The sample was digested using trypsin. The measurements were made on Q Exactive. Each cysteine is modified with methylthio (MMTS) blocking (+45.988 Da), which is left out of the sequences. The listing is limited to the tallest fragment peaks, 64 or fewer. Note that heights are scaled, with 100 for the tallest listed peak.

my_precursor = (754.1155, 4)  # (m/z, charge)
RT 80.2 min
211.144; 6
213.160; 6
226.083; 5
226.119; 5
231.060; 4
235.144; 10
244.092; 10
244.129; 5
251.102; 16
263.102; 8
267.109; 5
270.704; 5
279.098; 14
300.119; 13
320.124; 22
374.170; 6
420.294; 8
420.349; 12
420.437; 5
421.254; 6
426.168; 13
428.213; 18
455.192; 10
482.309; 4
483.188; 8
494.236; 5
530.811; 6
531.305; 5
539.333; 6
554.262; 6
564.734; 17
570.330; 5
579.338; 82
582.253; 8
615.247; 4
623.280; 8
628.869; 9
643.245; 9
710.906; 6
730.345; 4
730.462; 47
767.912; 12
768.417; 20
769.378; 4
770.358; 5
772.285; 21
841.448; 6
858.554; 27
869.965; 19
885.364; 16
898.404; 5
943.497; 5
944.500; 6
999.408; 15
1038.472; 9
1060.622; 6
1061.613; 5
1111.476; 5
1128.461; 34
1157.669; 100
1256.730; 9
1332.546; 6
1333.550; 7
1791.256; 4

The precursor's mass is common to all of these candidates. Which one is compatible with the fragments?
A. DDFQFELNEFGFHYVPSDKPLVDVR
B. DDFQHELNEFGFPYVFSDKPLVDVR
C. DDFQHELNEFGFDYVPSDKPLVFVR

Selected: C, DDFQHELNEFGFDYVPSDKPLVFVR.

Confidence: very high
Peaks accounted for: y3 = 421.254 | y6 = 730.462 | y7 = 858.554 | y9 = 1060.622 | y9(2+) = 530.811 | y10 = 1157.669 | y10(2+) = 579.338 | y11 = 1256.730 | y11(2+) = 628.869 | y13(2+) = 767.912 | y14(2+) = 841.448 | y15(2+) = 869.965 | y16(2+) = 943.497 | b2 = 231.060 | b5 = 643.245 | b6 = 772.285 | b7 = 885.364 | b8 = 999.408 | b9 = 1128.461 | b9(2+) = 564.734 | b11 = 1332.546 | y10-H2O(2+) = 570.330 | a5 = 615.247 | int(PL) = 211.144 | int(LV) = 213.160 | int(NE-H2O) = 226.083 | int(NE) = 244.092 | int(DK) = 244.129 | int(DY-CO) = 251.102 | int(DF) = 263.102 | int(HE) = 267.109 | int(DY) = 279.098 | int(PSD) = 300.119 | int(GFD) = 320.124 | int(FDY) = 426.168 | int(PSDK) = 428.213 | int(GFDY) = 483.188 | int(HELN) = 494.236 | y13(2+) 13C = 768.417 | b11 13C = 1333.550